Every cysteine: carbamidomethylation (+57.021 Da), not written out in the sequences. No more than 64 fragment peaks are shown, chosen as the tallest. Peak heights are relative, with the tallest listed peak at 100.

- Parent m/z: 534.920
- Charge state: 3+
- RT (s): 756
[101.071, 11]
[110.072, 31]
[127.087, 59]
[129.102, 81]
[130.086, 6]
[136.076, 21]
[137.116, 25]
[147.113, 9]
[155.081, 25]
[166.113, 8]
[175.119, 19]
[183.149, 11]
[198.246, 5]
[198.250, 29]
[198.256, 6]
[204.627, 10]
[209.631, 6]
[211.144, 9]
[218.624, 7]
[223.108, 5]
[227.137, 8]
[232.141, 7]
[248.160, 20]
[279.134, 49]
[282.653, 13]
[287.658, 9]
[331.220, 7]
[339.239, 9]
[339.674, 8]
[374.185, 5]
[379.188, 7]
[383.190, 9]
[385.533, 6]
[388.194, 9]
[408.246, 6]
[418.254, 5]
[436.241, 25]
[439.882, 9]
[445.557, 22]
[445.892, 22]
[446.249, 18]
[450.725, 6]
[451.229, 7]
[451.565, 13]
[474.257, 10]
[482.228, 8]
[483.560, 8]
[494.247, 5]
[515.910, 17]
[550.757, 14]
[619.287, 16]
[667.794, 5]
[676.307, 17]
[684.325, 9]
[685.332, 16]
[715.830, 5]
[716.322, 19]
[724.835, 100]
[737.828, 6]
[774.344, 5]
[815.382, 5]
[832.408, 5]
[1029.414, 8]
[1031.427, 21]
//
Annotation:
immonium H	110.07
a2	127.09
b2	155.08
y2++	166.11
y1	175.12
y2	331.22
y5++	339.67
y6-H2O++	379.19
y6++	388.19
y8++	482.23
y12+++	483.56
y13+++	515.91
y9++	550.76
y10++	619.29
y11-NH3++	667.79
y11++	676.31
y12-H2O++	715.83
y12-NH3++	716.32
y12++	724.84
y7-NH3	815.38
y7	832.41
Leading candidate: GPPNHHMGPMSERR (confident, 99%)
Modified residues: none; Molecular formula: C65H103N25O19S2; From protein: pre-mRNA 3' end processing protein WDR33 (WDR33, Q9C0J8); Protein's organism: Homo sapiens; Neutral mass: 1601.738 Da; Residues the ladder does not order: M10-E12

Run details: Sample: Homo sapiens. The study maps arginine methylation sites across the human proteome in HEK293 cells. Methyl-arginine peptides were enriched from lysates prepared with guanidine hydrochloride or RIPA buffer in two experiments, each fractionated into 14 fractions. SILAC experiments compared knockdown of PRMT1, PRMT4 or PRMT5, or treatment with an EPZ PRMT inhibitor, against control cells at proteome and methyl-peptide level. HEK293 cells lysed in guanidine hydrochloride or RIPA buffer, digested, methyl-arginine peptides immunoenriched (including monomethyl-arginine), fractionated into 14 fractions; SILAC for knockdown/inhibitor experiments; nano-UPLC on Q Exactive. Conditions of this sample: strain: HEK293; material: cells; method: SILAC labelling; fraction: 03. Proteolysis: trypsin. Fragmented by HCD.